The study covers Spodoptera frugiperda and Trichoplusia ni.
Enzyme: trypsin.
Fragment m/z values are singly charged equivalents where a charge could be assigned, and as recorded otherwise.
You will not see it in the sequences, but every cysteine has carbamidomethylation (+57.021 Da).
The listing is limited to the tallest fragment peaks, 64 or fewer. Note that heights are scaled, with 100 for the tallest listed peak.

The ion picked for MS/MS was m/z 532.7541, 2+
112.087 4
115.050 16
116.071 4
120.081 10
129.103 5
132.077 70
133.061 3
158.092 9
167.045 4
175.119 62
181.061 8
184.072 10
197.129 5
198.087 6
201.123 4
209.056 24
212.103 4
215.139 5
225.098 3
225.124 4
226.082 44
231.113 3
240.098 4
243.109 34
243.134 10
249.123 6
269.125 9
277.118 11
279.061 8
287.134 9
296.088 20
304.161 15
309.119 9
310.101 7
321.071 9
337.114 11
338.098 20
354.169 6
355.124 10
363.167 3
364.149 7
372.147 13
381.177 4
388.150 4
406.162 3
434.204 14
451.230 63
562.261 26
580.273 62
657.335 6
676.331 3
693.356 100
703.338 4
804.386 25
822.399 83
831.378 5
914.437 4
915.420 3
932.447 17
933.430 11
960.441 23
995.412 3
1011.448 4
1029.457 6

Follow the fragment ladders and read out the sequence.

In neutral form, the 2+ precursor at m/z 532.7541 has a mass of 1063.494 Da.

Here is the y series, read from the C-terminus and starting from water plus a proton (19.018):
y1 175.119: +156.101 = R
y2 304.161: +129.042 = E
y3 451.230: +147.069 = F
y4 580.273: +129.043 = E
y5 693.356: +113.083 = L/I
y6 822.399: +129.043 = E
MH+ exceeds the last y ion by 242.10, corresponding to a gap consistent with N + Q

b ladder, starting at 1.007 for a proton, read from the N-terminus:
b2 243.109: +242.102 = a gap consistent with N + Q
b3 372.147: +129.038 = E

What the steps support is [gap 242.102]ELEFER; they leave the rest open. L = Leu or Ile.

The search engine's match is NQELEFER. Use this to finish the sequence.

NQ weighs 242.102, for the gap of 242.102.
Peptide mass: 1063.493 Da (calculated).

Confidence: firm, 99%
Ions assigned:
175.119	y1
304.161	y2
451.230	y3
580.273	y4
693.356	y5
822.399	y6
243.109	b2
372.147	b3
158.092	y1-NH3
287.134	y2-NH3
434.204	y3-NH3
562.261	y4-H2O
676.331	y5-NH3
804.386	y6-H2O
932.447	y7-H2O
933.430	y7-NH3
225.098	b2-H2O
226.082	b2-NH3
355.124	b3-NH3
215.139	EL-CO internal
225.124	EL-H2O internal
243.134	EL internal
249.123	EF-CO internal
277.118	EF internal
388.150	EFE-H2O internal
406.162	EFE internal
112.087	imm(R-NH3)
120.081	imm(F)